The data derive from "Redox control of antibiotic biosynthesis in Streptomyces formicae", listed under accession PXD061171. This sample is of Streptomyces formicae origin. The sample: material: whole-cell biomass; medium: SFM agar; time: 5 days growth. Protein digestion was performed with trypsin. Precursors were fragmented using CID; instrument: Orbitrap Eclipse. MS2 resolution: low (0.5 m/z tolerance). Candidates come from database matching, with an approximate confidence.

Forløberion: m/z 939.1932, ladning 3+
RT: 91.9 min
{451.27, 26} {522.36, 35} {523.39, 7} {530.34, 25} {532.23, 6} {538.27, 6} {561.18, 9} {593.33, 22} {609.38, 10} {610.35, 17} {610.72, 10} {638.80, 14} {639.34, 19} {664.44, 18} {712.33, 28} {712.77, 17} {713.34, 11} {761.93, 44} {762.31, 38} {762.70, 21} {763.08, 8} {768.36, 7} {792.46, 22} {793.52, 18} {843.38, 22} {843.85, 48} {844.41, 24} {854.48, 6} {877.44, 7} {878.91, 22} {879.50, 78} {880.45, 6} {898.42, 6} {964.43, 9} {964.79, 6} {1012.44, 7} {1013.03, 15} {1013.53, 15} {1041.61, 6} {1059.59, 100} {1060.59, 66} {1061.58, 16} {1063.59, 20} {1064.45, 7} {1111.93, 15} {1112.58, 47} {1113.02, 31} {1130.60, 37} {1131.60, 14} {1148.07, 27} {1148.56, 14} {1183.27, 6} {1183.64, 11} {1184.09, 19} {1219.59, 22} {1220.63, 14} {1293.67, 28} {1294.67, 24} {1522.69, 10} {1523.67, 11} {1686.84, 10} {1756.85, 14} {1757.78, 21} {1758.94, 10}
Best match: (tmtpro)-QGYDPVVGVGFVYAPAVQAAAK(tmtpro)
Confidence: 99%
Alternative assignments: nothing close
PTMs: a TMTpro tag on the N-terminus and a TMTpro tag on K22 | Matched intensity: 59% | Bonds covered: 13 of 21 | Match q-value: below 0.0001 | Taxon: Streptomyces formicae | Stretches of unproven order: Q1-D4, P5-V6, G8-V9, G10-F11, P15-V17
Ions assigned:
  451.27 y1 +K(tmtpro)
  522.36 y2 +A
  593.33 y3 +A
  664.44 y4 +A
  792.46 y5 +Q
  1059.59 y8 +PAV
  530.34 y8++
  1130.60 y9 +A
  1293.67 y10 +Y
  877.44 y15++
  768.36 b4
  964.43 b6 +PV
  1063.59 b7 +V
  532.23 b7++
  1219.59 b9 +GV
  610.35 b9++
  712.33 b11++ +GF
  1522.69 b12 +V
  761.93 b12++
  843.85 b13++ +Y
  1756.85 b14 +A
  878.91 b14++
  1013.03 b17++ +PAV
  1111.93 b19++ +QA
  1148.07 b20++ +A
  1041.61 y8-H2O
  523.39 y2 isotope
  1060.59 y8 isotope
  1064.45 b7 isotope
  1131.60 y9 isotope
  1220.63 b9 isotope
  1294.67 y10 isotope
  1523.67 b12 isotope